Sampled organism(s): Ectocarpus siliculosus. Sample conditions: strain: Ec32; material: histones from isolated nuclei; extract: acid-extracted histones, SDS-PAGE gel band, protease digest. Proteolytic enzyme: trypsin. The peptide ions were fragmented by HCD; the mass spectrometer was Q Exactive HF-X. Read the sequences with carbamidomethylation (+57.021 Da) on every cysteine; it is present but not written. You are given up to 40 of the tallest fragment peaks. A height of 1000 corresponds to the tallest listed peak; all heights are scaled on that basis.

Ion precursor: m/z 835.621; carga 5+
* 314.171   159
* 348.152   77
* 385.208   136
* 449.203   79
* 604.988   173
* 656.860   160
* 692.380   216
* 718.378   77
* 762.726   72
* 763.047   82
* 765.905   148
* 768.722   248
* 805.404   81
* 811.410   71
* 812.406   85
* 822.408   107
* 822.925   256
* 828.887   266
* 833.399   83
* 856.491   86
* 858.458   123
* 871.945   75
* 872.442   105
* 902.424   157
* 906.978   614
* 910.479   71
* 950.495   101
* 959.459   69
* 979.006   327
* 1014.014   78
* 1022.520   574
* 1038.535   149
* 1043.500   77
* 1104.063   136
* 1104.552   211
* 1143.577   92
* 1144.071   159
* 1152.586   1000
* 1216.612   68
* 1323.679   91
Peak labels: 1152.586 (y21^2); 906.978 (y16^2); 1022.520 (y19^2); 979.006 (y18^2); 822.925 (y14^2); 768.722 (y21^3); 692.380 (y12^2); 604.988 (y16^3); 656.860 (y11^2); 1144.071 (y21-NH3^2); 314.171 (b3); 765.905 (y13^2); 385.208 (b4); 1104.063 (y20^2); 858.458 (y15^2); 822.408 (b15^2); 872.442 (b16^2+i); 950.495 (y17^2); 1143.577 (y21-H2O^2); 833.399 (b8); 805.404 (a8); 449.203 (internal YGLD); 1014.014 (y19-NH3^2); 718.378 (b7); 871.945 (b16^2); 811.410 (y22^3); 1216.612 (y22^2)
Likeliest peptide: ALEAYGLDPEKWGVNVQPYSGSPANFAAYTALLRPHDR - 90%
PTMs: none | Elemental formula: C190H281N51O56 | Monoisotopic mass: 4173.0708 Da | Matched intensity: 78% | Backbone bonds with an ion: 17 of 37 | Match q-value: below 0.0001 | From protein: Serine hydroxymethyltransferase (SHMT2, D8LFD6) | Organism: Ectocarpus siliculosus | Order not shown by the fragments: A1-E3, Y5-L7, P9-N15, A28-R38